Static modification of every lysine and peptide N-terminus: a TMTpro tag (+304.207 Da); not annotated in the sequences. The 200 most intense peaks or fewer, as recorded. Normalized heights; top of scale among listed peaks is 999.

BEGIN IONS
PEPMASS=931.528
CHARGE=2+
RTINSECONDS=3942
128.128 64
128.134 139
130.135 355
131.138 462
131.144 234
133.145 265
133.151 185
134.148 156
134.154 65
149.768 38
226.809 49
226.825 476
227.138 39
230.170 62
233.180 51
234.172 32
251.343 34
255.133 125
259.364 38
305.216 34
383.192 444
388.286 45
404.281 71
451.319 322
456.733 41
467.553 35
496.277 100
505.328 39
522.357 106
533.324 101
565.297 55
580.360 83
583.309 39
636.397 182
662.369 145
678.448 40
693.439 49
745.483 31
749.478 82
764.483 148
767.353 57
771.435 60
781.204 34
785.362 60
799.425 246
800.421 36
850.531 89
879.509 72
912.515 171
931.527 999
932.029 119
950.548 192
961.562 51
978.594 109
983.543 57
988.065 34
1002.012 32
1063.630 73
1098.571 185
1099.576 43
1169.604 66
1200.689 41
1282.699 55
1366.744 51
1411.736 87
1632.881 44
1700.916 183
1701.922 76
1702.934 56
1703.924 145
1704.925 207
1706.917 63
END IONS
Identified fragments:
451.319  y1 +K
580.360  y2 +E
693.439  y3 +L
764.483  y4 +A
879.509  y5 +D
950.548  y6 +A
1063.630  y7 +I
1200.689  y8 +H
404.281  b1 +V
533.324  b2 +E
662.369  b3 +E
799.425  b4 +H
912.515  b5 +I
983.543  b6 +A
1098.571  b7 +D
1169.604  b8 +A
1282.699  b9 +L
1411.736  b10 +E
505.328  a2
771.435  a4
931.527  prec 2+
305.216  tag ion
128.128  reporter ion
128.134  reporter ion
130.135  reporter ion
131.138  reporter ion
131.144  reporter ion
133.145  reporter ion
133.151  reporter ion
134.148  reporter ion
134.154  reporter ion
800.421  b4 isotope
932.029  prec 2+ isotope
1099.576  b7 isotope
Candidate sequences:
- VEEHIADALEK	near certain
Mods: only the fixed ones
Matched intensity: 61%
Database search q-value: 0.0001
Observed mass: 1861.041 Da
Order not fixed by the main ion series: none

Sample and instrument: Proteins were subjected to digestion with trypsin. Acquisition instrument: Orbitrap Fusion Lumos.